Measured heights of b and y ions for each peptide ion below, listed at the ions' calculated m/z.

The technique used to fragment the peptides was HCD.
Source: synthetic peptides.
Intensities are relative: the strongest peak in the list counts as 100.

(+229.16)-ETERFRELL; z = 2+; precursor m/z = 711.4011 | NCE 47
(132.102,20) y(1)
(245.186,14) y(2)
(359.213,100) b(1)
(373.206,21) b(4)++
(417.253,18) y(6)++
(460.260,49) b(2)
(481.775,5) y(7)++
(524.790,19) b(6)++
(530.330,23) y(4)
(532.298,6) y(8)++
(589.303,94) b(3)
(645.854,9) b(8)++
(677.398,25) y(5)
(892.473,26) b(5)
(1063.589,8) y(8)

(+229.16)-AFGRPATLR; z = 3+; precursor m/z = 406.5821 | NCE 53
(175.119,100) y(1)
(279.174,1) y(5)++
(288.203,13) y(2)
(301.207,85) b(1)
(331.203,5) b(4)++
(357.224,1) y(6)++
(379.729,2) b(5)++
(385.735,1) y(7)++
(389.251,9) y(3)
(448.276,23) b(2)
(460.288,14) y(4)
(505.297,11) b(3)
(522.314,16) b(8)++
(557.341,16) y(5)

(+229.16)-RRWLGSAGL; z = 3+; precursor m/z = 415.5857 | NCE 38
(132.102,100) y(1)
(189.123,45) y(2)
(260.160,1) y(3)
(271.690,8) b(2)++
(364.730,5) b(3)++
(386.271,8) b(1)
(421.272,8) b(4)++
(449.782,22) b(5)++
(493.298,75) b(6)++
(528.817,65) b(7)++
(542.372,2) b(2)
(557.328,47) b(8)++
(985.589,2) b(6)

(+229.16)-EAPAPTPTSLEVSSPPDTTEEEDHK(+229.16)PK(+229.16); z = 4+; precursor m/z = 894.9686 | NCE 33
(376.276,3) y(1)
(430.250,11) b(2)
(473.328,25) y(2)
(484.326,18) y(4)++
(541.840,2) y(5)++
(598.340,43) b(4)
(628.663,7) y(12)+++
(661.014,37) y(13)+++
(670.882,3) y(7)++
(695.393,3) b(5)
(735.404,3) y(8)++
(796.440,76) b(6)
(830.586,3) y(3)
(836.451,13) y(10)++
(893.965,8) y(11)++
(895.460,31) y(20)+++
(942.491,24) y(12)++
(967.645,14) y(4)
(991.018,100) y(13)++
(994.541,10) b(8)
(1034.534,23) y(14)++
(1035.515,5) b(25)+++
(1078.050,39) y(15)++
(1081.573,5) b(9)
(1127.584,10) y(16)++
(1192.105,5) y(17)++
(1194.657,4) b(10)
(1323.699,7) b(11)

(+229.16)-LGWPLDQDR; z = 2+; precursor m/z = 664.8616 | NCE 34
(175.119,72) y(1)
(290.146,3) y(2)
(343.254,36) b(1)
(400.276,31) b(2)
(418.204,100) y(3)
(533.231,5) y(4)
(586.355,65) b(3)
(646.315,2) y(5)
(743.368,36) y(6)
(796.492,11) b(5)
(911.519,39) b(6)
(929.448,5) y(7)
(986.469,26) y(8)
(1039.577,2) b(7)
(1154.604,14) b(8)

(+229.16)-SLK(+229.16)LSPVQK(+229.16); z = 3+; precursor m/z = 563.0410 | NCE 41
(317.202,35) b(1)
(350.731,2) y(4)++
(376.276,59) y(1)
(394.276,50) b(3)++
(430.286,19) b(2)
(450.818,41) b(4)++
(494.334,71) b(5)++
(504.334,64) y(2)
(542.860,7) b(6)++
(592.394,17) b(7)++
(603.403,18) y(3)
(629.418,14) y(7)++
(656.424,12) b(8)++
(685.960,6) y(8)++
(700.456,100) y(4)
(787.488,48) y(5)
(900.572,26) y(6)
(987.660,14) b(5)
(1183.781,4) b(7)

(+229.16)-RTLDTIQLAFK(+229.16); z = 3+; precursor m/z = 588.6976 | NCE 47
(193.639,3) b(1)++
(244.163,6) b(2)++
(300.705,3) b(3)++
(358.219,100) b(4)++
(376.276,42) y(1)
(386.271,4) b(1)
(408.742,20) b(5)++
(465.285,6) b(6)++
(487.319,2) b(2)
(523.344,27) y(2)
(529.314,11) b(7)++
(594.381,22) y(3)
(600.403,2) b(3)
(707.465,8) y(4)
(715.430,22) b(4)
(816.478,7) b(5)
(835.524,2) y(5)
(929.562,3) b(6)
(1057.620,3) b(7)

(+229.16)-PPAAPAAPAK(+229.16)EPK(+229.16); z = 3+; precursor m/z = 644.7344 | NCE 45
(327.223,8) b(1)
(376.276,23) y(1)
(424.276,3) b(2)
(473.328,100) y(2)
(480.318,2) y(4)++
(495.313,37) b(3)
(515.837,2) y(5)++
(564.363,23) y(6)++
(566.350,59) b(4)
(599.882,7) y(7)++
(602.371,12) y(3)
(635.400,2) y(8)++
(663.403,3) b(5)
(665.916,3) b(10)++
(683.927,13) y(9)++
(719.445,3) y(10)++
(730.437,3) b(11)++
(734.440,19) b(6)
(803.490,4) y(12)++
(805.477,17) b(7)
(959.629,7) y(4)
(1030.666,5) y(5)
(1127.719,22) y(6)
(1198.756,5) y(7)
(1269.793,1) y(8)
(1366.846,8) y(9)
(1437.883,2) y(10)
(1605.973,2) y(12)

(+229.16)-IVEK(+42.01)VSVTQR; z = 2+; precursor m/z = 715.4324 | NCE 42
(175.119,91) y(1)
(303.178,19) y(2)
(343.254,100) b(1)
(404.225,15) y(3)
(420.773,1) b(5)++
(442.323,43) b(2)
(464.289,4) b(6)++
(503.294,9) y(4)
(571.365,45) b(3)
(590.326,15) y(5)
(689.394,9) y(6)
(741.471,52) b(4)
(840.539,18) b(5)
(859.500,20) y(7)
(927.571,11) b(6)
(988.542,11) y(8)
(1087.611,20) y(9)

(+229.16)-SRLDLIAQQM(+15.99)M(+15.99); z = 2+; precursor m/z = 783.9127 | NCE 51
(166.053,22) y(1)
(313.089,3) y(2)
(317.202,9) b(1)
(407.753,19) b(5)++
(464.295,16) b(6)++
(473.303,19) b(2)
(499.813,9) b(7)++
(563.843,6) b(8)++
(586.387,8) b(3)
(701.414,100) b(4)
(814.498,27) b(5)
(927.582,14) b(6)
(998.620,11) b(7)
(1126.678,3) b(8)

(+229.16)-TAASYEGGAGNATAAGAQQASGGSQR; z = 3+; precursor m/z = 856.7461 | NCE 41
(175.119,69) y(1)
(402.255,34) b(2)
(473.292,49) b(3)
(560.324,100) b(4)
(591.284,68) y(6)
(662.322,48) y(7)
(723.387,87) b(5)
(790.380,47) y(8)
(852.430,81) b(6)
(909.452,52) b(7)
(918.439,39) y(9)
(966.473,70) b(8)
(1046.497,56) y(11)
(1094.532,31) b(10)
(1117.534,66) y(12)
(1208.574,24) b(11)